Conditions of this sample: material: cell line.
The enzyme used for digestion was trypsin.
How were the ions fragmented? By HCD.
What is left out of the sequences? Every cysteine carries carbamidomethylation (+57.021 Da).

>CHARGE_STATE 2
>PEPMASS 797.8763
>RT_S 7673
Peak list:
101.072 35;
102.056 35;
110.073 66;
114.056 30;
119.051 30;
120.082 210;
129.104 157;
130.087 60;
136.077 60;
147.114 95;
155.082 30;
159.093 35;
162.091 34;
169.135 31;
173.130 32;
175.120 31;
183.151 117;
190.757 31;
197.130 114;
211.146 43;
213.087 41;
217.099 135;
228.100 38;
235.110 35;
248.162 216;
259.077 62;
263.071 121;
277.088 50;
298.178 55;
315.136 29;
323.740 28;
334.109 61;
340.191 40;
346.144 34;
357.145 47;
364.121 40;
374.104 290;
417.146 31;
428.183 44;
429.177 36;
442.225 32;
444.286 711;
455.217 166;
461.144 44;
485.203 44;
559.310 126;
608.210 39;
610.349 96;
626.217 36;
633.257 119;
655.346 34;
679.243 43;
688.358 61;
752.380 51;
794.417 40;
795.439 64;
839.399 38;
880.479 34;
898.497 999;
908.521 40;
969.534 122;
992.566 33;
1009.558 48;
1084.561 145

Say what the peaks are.
* 147.114 = y1+ +K
* 248.162 = y2+ +T
* 444.286 = y4+ +PV
* 559.310 = y5+ +D
* 688.358 = y6+ +E
* 898.497 = y8+ +PL
* 969.534 = y9+ +A
* 1084.561 = y10+ +D
* 235.110 = b2+ +FS
* 626.217 = b5+ +EM[+15.9949]D
* 129.104 = y1-H2O+
* 130.087 = y1-NH3+
* 880.479 = y8-H2O+
* 217.099 = b2-H2O+
* 346.144 = b3-H2O+
* 608.210 = b5-H2O+
* 633.257 = b6-CH4SO+
* 679.243 = b6-H2O+
* 169.135 = int PV-CO
* 183.151 = int PL-CO
* 197.130 = int PV
* 211.146 = int PL
* 213.087 = int DP
* 259.077 = int EM[+15.9949]-H2O
* 263.071 = int M[+15.9949]D
* 277.088 = int EM[+15.9949]
* 298.178 = int PVT
* 334.109 = int M[+15.9949]DA
* 340.191 = int PLE
* 364.121 = int SEM[+15.9949]
* 455.217 = int PLED
* 102.056 = Imm-E
* 120.082 = Imm-F

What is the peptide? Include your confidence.
FSEM[+15.9949]DAPLEDPVTK (confident)